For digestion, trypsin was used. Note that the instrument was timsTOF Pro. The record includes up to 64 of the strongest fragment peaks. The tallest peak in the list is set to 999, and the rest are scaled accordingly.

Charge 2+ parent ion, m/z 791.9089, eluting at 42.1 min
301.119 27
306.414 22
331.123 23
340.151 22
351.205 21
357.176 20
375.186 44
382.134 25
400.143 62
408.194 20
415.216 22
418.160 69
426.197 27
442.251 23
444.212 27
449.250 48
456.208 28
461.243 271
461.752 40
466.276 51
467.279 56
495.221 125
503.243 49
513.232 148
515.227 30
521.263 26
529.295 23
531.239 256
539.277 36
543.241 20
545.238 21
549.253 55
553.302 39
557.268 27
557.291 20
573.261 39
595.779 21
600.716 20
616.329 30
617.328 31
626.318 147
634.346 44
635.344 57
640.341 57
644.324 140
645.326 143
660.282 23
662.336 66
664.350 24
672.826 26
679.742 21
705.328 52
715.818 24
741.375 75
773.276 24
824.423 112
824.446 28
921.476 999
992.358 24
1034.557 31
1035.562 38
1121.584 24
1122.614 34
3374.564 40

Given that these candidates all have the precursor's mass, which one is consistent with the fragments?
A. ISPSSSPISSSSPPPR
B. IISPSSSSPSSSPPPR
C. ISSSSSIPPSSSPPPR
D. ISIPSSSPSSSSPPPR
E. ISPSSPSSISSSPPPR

C; ISSSSSIPPSSSPPPR.

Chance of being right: 0.99
Peak identities: b4-H2O 357.176, b4 375.186, b5-H2O 444.212, y4-NH3 449.250, int. PPSSS 456.208, y9++ 461.243, y4 466.276, b6-H2O 531.239, b6 549.253, y5 553.302, y6 640.341, b7-H2O 644.324, b7 662.336, b8-H2O 741.375, y8 824.423, y9 921.476, y10 1034.557, y10 isotope 1035.562, y11 1121.584